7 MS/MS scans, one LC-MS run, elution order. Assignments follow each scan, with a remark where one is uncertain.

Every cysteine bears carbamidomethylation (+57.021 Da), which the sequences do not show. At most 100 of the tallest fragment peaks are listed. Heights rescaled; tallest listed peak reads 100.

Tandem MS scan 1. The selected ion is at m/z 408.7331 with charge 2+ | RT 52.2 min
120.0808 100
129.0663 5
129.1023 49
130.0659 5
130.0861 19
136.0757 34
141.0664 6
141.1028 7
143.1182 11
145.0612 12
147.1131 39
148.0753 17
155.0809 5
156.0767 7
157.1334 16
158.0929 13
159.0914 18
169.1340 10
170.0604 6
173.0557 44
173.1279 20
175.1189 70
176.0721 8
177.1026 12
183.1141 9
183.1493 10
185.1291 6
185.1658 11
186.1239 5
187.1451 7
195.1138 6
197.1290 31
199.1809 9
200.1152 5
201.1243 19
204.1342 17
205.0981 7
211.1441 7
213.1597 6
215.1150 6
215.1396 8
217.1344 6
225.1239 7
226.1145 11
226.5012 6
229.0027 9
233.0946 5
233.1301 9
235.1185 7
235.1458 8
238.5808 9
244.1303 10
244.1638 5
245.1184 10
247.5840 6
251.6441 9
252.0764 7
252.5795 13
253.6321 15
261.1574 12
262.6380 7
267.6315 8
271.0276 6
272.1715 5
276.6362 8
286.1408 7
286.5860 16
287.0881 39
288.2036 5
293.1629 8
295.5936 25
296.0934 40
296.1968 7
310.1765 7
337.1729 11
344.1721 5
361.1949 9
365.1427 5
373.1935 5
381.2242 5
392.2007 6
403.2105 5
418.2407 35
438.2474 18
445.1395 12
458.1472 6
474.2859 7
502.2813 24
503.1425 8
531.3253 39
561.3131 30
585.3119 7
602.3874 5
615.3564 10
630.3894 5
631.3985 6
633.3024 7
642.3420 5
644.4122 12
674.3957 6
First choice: [+43.0058]-EIISVGR (prob. 0.90)
Matched peaks: 175.12 y1, 418.24 y4, 531.33 y5, 644.41 y6, 173.06 b1, 286.14 b2, 642.34 b6, 158.09 y1-NH3, 215.12 y2-NH3, 145.06 a1

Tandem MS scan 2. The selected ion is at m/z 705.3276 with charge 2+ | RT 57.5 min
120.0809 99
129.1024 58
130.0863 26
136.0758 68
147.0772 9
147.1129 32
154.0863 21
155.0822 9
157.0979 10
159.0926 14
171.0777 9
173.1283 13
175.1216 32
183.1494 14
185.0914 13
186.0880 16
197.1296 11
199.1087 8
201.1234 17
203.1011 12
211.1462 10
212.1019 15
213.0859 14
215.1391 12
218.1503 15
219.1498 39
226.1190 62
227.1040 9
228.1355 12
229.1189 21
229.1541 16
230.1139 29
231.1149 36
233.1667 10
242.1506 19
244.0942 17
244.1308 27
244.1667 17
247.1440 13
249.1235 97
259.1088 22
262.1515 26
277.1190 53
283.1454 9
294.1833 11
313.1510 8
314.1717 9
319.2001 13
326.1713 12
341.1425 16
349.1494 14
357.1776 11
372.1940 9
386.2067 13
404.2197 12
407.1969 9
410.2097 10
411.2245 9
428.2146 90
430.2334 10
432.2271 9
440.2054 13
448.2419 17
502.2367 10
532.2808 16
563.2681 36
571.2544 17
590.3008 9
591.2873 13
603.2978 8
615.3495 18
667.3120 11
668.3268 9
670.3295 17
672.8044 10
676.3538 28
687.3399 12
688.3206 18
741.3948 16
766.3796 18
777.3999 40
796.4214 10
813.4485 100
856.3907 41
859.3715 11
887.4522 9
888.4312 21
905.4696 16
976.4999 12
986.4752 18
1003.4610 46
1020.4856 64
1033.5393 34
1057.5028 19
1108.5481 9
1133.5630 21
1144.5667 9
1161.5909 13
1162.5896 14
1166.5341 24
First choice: [+43.0058]-TVYFGEVGHDSR (prob. 0.80)
Matched peaks: 175.12 y1, 262.15 y2, 571.25 y5, 670.33 y6, 856.39 y8, 1003.46 y9, 502.24 y9++, 1166.53 y10, 244.13 b2, 407.20 b3, 226.12 b2-H2O, 410.21 int VYF, 120.08 Imm-F, 136.08 Imm-Y

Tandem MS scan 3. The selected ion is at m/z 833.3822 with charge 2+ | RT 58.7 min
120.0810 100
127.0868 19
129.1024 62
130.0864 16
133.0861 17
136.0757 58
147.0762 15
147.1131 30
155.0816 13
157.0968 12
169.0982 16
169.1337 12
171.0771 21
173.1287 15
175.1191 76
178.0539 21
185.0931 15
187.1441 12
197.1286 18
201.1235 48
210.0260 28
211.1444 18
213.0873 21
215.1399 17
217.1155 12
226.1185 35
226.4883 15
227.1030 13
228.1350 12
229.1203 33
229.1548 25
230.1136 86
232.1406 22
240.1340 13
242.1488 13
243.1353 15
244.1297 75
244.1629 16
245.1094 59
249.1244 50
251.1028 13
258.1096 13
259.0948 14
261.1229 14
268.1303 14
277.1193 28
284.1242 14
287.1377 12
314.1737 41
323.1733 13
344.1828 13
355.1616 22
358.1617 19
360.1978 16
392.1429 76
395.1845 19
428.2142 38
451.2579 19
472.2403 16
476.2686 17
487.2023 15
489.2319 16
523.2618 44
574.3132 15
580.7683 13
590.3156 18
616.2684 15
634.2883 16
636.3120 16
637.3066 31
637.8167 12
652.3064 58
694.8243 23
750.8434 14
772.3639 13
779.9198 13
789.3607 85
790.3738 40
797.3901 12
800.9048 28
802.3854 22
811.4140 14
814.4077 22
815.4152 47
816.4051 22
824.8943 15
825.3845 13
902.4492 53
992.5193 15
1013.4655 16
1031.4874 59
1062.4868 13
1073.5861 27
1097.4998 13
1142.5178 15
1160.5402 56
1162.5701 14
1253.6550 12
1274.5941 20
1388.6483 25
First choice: FEDLEELHEYQGR with an M+1 precursor (prob. 0.99)
Matched peaks: 175.12 y1, 232.14 y2, 360.20 y3, 523.26 y4, 652.31 y5, 789.36 y6, 395.18 y6++, 902.45 y7, 1031.49 y8, 1160.54 y9, 580.77 y9++, 637.31 y10++, 1388.65 y11, 694.82 y11++, 277.12 b2, 392.14 b3, 1013.47 b8, 1142.52 b9, 634.29 y5-H2O, 750.84 y12-NH3++, 616.27 b5-H2O, 249.12 a2, 358.16 int EDL, 487.20 int EDLE, 120.08 Imm-F, 136.08 Imm-Y

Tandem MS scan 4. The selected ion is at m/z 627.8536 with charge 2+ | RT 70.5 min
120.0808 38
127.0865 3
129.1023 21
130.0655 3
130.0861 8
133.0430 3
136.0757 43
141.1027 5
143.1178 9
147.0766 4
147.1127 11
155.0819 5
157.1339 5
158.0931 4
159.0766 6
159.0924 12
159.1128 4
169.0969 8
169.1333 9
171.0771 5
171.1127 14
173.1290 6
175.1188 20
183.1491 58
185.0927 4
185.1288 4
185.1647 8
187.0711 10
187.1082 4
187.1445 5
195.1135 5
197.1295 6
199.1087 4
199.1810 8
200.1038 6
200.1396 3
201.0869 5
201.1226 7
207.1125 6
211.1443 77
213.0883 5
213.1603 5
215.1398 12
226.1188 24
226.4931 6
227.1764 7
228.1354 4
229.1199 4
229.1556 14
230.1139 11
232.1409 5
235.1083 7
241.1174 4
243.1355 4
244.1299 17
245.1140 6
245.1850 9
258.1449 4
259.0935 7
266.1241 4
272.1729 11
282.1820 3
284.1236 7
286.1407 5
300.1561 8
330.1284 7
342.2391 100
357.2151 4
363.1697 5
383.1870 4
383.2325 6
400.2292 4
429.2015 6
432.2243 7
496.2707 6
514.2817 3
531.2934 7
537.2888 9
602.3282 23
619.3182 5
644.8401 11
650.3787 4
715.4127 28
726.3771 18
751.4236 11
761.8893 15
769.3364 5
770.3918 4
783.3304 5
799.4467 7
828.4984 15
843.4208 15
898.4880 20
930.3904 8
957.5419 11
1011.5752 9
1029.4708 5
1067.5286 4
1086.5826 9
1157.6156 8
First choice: [+43.0058]-TVIFTIHQPR (prob. 0.75)
Matched peaks: 175.12 y1, 272.17 y2, 400.23 y3, 537.29 y4, 650.38 y5, 751.42 y6, 898.49 y7, 1011.58 y8, 244.13 b2, 357.22 b3, 158.09 y1-NH3, 226.12 b2-H2O, 120.08 Imm-F

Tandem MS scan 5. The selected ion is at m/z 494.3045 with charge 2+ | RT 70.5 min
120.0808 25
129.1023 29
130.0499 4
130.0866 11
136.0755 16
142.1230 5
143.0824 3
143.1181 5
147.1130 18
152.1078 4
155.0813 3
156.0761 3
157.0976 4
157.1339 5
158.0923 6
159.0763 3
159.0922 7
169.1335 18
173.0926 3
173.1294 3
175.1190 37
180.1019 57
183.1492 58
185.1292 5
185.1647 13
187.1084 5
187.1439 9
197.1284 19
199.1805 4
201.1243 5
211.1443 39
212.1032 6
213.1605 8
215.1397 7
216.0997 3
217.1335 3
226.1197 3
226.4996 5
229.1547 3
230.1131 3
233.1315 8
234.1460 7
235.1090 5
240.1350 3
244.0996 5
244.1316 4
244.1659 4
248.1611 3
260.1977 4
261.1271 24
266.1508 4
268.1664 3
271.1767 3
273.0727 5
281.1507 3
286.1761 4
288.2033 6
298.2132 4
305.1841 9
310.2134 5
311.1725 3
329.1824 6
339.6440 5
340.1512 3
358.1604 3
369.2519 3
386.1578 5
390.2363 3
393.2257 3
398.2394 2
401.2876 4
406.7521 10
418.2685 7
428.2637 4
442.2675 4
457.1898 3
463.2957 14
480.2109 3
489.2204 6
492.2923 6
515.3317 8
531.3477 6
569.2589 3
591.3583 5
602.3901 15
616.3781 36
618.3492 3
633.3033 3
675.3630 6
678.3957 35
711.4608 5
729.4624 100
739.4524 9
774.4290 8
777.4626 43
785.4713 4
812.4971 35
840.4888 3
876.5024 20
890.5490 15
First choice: PLVSVVAFR (prob. 0.99)
Matched peaks: 175.12 y1, 393.23 y3, 492.29 y4, 591.36 y5, 678.40 y6, 777.46 y7, 890.55 y8, 211.14 b2, 310.21 b3, 158.09 y1-NH3, 183.15 a2, 268.17 int VSV-H2O, 286.18 int VSV, 120.08 Imm-F

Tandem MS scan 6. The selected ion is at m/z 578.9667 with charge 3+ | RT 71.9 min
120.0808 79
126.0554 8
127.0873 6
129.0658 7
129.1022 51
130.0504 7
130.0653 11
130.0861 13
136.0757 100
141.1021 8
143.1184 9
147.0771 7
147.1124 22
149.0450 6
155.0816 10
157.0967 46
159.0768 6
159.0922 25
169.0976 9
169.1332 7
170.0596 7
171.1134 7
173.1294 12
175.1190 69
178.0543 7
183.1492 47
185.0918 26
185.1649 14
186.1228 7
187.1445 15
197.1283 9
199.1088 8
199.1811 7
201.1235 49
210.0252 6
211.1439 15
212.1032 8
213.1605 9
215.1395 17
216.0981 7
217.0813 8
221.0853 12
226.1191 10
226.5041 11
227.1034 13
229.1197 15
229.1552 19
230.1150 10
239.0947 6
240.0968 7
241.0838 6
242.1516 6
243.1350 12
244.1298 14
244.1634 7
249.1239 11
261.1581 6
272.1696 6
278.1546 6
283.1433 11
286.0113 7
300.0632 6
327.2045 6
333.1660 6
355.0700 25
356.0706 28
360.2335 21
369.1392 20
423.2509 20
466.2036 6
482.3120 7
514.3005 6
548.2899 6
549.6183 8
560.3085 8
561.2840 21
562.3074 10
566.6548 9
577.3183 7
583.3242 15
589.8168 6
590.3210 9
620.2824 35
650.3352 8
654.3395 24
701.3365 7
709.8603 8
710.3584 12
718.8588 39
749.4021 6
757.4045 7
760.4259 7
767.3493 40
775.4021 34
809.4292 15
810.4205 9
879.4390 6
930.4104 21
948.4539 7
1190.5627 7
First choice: SPLEEFADTLRDGKR with an M+1 precursor (prob. 0.99)
Matched peaks: 175.12 y1, 360.23 y3, 423.25 y7++, 589.82 y10++, 654.34 y11++, 718.86 y12++, 775.40 y13++, 549.62 y14+++, 185.09 b2, 709.86 y12-H2O++, 157.10 a2, 120.08 Imm-F, 590.32 y10++ isotope, 710.36 y12-H2O++ isotope

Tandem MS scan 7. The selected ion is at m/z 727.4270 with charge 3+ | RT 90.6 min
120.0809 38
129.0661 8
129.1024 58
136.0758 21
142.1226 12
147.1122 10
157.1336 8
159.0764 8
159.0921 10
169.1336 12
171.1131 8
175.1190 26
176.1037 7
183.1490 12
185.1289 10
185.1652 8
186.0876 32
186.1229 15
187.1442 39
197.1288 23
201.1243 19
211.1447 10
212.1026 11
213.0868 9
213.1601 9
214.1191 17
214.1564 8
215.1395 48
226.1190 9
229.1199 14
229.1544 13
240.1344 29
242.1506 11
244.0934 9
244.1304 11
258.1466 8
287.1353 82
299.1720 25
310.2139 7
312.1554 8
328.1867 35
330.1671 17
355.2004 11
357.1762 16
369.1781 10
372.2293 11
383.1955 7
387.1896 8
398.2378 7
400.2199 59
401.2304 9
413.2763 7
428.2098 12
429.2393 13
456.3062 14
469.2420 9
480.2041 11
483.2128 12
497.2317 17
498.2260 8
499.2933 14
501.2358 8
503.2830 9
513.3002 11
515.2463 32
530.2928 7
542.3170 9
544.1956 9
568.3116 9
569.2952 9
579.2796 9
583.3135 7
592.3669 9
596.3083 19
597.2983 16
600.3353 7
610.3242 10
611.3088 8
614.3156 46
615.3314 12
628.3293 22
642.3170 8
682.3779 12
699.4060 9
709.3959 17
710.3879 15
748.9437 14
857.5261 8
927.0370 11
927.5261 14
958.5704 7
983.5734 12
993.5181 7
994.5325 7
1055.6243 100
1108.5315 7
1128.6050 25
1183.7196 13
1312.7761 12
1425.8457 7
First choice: LTLDQLALEKPTGANTLLLR (prob. 0.99)
Matched peaks: 175.12 y1, 857.53 y8, 958.57 y9, 1055.62 y10, 1183.72 y11, 592.37 y11++, 1312.78 y12, 1425.85 y13, 748.94 y14++, 927.04 y17++, 983.57 y18++, 215.14 b2, 197.13 b2-H2O, 310.21 b3-H2O, 682.38 b13-NH3++, 187.14 a2, 287.14 int ANT, 312.16 int TLD-H2O, 330.17 int TLD, 355.20 int EKP, 357.18 int LDQ, 400.22 int ANTL

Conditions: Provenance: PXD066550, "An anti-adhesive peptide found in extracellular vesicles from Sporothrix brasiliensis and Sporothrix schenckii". The specimen is from Sporothrix sp. Extracellular vesicles were isolated from two sporotrichosis agents, Sporothrix brasiliensis and Sporothrix schenckii, grown on solid medium, and their protein cargo was characterised by label-free proteomics to find shared and species-specific components. Three biological replicates per species were run, mostly in technical duplicate. The digesting enzyme was trypsin. Spectra from Orbitrap Exploris 480, fragmentation method HCD.